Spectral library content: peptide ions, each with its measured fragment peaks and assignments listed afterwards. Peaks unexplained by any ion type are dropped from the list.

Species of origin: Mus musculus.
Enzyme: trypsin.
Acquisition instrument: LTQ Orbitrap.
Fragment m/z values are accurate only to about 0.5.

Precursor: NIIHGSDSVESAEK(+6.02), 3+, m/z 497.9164
200.1, 9.26 a2+
228.1, 8.15 b2+
334.8, 2.19 y6++
412.8, 3.78 b8++
440.3, 7.80 y4+
453.2, 9.74 b9-H2O++
462.3, 9.89 b9++
479.2, 2.22 y9++
526.9, 3.85 b10++
569.4, 30.10 y5+
570.4, 1.21 y5+ M+1
623.9, 22.41 y12-H2O++
632.8, 100.00 y12++
668.4, 4.92 y6+
689.5, 2.13 y13++
755.5, 2.02 y7+
806.4, 3.06 b8-H2O+
807.5, 1.48 b8-H2O+ M+1
824.3, 4.45 b8+
Confidence: 99%